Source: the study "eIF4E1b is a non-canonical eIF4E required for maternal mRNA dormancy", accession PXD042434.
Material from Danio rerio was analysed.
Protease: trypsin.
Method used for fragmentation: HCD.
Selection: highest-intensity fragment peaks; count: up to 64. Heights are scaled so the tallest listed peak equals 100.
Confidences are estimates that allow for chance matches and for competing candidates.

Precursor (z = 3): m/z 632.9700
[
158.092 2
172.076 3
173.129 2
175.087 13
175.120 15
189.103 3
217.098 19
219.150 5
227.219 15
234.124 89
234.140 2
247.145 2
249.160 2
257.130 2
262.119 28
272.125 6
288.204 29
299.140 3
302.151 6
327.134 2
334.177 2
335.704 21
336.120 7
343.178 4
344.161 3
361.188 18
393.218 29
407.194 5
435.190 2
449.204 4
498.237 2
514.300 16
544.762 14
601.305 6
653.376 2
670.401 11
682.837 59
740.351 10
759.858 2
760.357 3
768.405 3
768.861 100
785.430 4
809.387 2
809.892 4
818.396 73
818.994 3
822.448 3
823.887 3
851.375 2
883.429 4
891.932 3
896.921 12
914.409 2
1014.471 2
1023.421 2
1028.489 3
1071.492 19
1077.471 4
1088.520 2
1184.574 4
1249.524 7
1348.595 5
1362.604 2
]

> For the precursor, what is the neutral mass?
It is 1895.888 Da, since (m/z − 1.00728) × 3 gives that value.

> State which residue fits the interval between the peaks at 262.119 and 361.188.
Between the peaks lies a gap of 99.069, matching valine (V), for which the residue mass is 99.068.

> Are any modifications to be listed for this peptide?
No modification to report.

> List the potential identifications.
NFVGDYLGMDDRPELR
Chance of being right: 99%

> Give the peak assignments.
158.092 y1-17 | 175.120 y1 | 219.150 internal FV-28 | 234.124 a2 | 247.145 internal FV | 262.119 b2 | 272.125 internal VGD | 288.204 y2 | 334.177 internal YLG | 335.704 y5^2 | 336.120 internal GDY | 343.178 b3-18 | 344.161 b3-17 | 361.188 b3 | 393.218 y6^2 | 435.190 internal VGDY | 449.204 internal GDYL | 514.300 y4 | 544.762 y9^2 | 601.305 y10^2 | 653.376 y5-17 | 670.401 y5 | 682.837 y11^2 | 740.351 y12^2 | 759.858 y13-18^2 | 760.357 y13-18^2 isotope | 768.405 y6-17 | 768.861 y13^2 | 785.430 y6 | 809.387 b7 | 818.396 y14^2 | 883.429 y7-17 | 891.932 y15^2 | 1014.471 y8-17 | 1071.492 y9-17 | 1088.520 y9 | 1184.574 y10-17

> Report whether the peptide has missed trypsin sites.
No missed cleavages.

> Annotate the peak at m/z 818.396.
m/z 818.396 is due to y14^2, that is, the last 14 residues (VGDYLGMDDRPELR), charge 2+.

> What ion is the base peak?
The identity of the m/z 768.861 peak is y13^2: the last 13 residues (GDYLGMDDRPELR), charge 2+.